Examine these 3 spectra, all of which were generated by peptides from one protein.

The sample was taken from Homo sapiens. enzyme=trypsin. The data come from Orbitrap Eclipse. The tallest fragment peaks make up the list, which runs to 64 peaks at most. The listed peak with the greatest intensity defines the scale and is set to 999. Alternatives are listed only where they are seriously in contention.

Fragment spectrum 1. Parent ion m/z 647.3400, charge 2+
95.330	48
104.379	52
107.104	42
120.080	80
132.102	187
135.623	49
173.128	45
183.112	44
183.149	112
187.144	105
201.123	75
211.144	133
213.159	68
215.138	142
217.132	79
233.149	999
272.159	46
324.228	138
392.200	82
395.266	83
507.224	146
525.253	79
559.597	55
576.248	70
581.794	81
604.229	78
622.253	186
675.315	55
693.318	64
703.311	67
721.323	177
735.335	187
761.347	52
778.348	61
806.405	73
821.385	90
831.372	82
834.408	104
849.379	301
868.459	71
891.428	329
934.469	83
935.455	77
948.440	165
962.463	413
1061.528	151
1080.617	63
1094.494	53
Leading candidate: IPFFDDVGAVTL 99%
Peaks accounted for: 120.080 = immonium F, 132.102 = y1, 173.128 = int. VT-CO, 183.112 = int. VT-H2O, 183.149 = a2, 201.123 = int. VT, 211.144 = b2, 215.138 = y2-H2O, 233.149 = y2, 272.159 = int. AVT, 507.224 = int. PFFD, 622.253 = int. PFFDD, 721.323 = int. PFFDDV, 735.335 = b6, 806.405 = a7, 834.408 = b7, 891.428 = b8, 934.469 = a9, 962.463 = b9, 1061.528 = b10

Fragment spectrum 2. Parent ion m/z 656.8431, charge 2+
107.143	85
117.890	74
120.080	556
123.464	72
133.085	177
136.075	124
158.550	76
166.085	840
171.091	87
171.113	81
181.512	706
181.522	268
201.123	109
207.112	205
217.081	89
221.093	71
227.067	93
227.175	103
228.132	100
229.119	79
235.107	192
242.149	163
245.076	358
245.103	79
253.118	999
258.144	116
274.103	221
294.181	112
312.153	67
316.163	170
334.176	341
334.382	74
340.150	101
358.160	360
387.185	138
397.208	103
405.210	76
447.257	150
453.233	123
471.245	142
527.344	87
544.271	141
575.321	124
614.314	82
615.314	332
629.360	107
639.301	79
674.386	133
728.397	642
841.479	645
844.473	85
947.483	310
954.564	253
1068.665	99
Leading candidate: YGLLQVSEGLSF 99%
Peaks accounted for: 120.080 = immonium F, 136.075 = immonium Y, 166.085 = y1, 221.093 = b2, 235.107 = y2-H2O, 253.118 = y2, 258.144 = int. GLS, 274.103 = int. SEG, 316.163 = b3-H2O, 334.176 = b3, 387.185 = int. SEGL, 405.210 = y4-H2O, 447.257 = b4, 575.321 = b5, 639.301 = y6, 674.386 = b6, 947.483 = b9

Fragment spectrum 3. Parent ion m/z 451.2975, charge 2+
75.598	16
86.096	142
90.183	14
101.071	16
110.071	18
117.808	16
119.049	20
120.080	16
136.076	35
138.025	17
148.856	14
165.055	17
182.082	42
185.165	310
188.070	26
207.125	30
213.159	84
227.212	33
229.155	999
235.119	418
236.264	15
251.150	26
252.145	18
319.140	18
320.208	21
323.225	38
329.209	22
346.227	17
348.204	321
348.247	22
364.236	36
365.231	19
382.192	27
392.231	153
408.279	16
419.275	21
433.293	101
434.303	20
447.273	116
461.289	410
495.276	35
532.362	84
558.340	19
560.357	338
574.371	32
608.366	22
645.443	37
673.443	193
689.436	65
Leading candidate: VLPHLIPL 90%
Peaks accounted for: 86.096 = immonium L/I, 110.071 = immonium H, 185.165 = a2, 207.125 = int. PH-CO, 213.159 = b2, 229.155 = y2, 235.119 = int. PH, 251.150 = int. HL, 348.204 = int. LPH, 364.236 = int. HLI, 419.275 = a4, 447.273 = b4, 461.289 = int. LPHL, 532.362 = a5, 558.340 = int. PHLIP, 560.357 = b5, 645.443 = a6, 673.443 = b6, 689.436 = y6

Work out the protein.
SCY1-like protein 2 (SCYL2, Q6P3W7).

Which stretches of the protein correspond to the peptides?
YGLLQVSEGLSF (156-167), IPFFDDVGAVTL (324-335), VLPHLIPL (570-577).

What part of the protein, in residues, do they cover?
3% of the protein: 32 of 929 residues.